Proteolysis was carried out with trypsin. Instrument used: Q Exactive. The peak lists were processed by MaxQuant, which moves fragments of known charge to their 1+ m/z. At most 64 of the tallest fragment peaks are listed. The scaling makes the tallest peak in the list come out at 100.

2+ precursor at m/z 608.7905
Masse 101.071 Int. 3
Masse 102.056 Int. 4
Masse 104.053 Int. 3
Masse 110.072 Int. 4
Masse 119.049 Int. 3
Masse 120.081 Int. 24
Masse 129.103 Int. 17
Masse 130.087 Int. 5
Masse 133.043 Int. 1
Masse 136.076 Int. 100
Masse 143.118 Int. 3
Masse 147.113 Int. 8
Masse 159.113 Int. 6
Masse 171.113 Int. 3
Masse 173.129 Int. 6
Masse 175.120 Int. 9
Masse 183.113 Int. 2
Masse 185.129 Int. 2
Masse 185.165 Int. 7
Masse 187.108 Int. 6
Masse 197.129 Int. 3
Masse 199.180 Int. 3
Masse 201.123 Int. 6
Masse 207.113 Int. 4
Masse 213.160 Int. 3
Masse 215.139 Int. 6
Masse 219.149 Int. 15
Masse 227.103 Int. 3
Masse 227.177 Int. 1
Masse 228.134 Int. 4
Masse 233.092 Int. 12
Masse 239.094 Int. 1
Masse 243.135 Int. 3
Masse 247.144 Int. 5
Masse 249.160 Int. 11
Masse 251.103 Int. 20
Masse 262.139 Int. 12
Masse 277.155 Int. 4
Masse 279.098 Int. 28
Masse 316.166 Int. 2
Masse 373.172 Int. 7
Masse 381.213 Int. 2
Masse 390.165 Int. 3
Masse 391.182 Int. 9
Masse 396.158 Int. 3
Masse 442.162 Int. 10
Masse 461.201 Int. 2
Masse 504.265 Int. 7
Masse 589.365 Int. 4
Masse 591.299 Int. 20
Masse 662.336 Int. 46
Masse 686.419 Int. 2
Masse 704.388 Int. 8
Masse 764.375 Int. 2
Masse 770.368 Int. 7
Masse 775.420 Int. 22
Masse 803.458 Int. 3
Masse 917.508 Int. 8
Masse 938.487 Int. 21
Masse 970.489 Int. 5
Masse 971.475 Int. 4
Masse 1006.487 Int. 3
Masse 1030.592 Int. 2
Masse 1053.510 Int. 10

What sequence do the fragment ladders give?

In neutral form, the 2+ precursor at m/z 608.7905 has a mass of 1215.566 Da.

Start at 19.018 (water plus a proton) and follow the y series from the C-terminus:
y1 147.113: +128.095 = K
y2 262.139: +115.026 = D
y3 391.182: +129.043 = E
y4 504.265: +113.083 = L/I
y5 591.299: +87.034 = S
y6 662.336: +71.037 = A
y7 775.420: +113.084 = L/I
y8 938.487: +163.067 = Y
y9 1053.510: +115.023 = D
Subtract the last y ion from the whole peptide (MH+): 163.06 = Y

b series, read from the N-terminus, beginning at a proton (1.007):
b2 279.098: +278.091 = a gap that may be D + Y, or F + M, or M + M(+15.99) (this step gives no order)
b3 442.162: +163.064 = Y

Match: YDYLASLEDK, calculated mass 1215.566 Da. The ladders do not distinguish L from I.

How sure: very high, 99%
Explained peaks:
m/z 136.076: Imm-Y
m/z 662.336: y6
m/z 279.098: b2
m/z 775.420: y7
m/z 938.487: y8
m/z 251.103: a2
m/z 591.299: y5
m/z 129.103: y1-H2O
m/z 262.139: y2
m/z 249.160: YL-CO internal
m/z 442.162: b3
m/z 1053.510: y9
m/z 391.182: y3
m/z 147.113: y1
m/z 373.172: y3-H2O
m/z 504.265: y4
m/z 173.129: SL-CO internal
m/z 215.139: LE-CO internal
m/z 201.123: SL internal
m/z 130.087: y1-NH3
m/z 277.155: YL internal
m/z 102.056: Imm-E
m/z 243.135: LE internal
m/z 185.129: LA internal
m/z 183.113: SL-H2O internal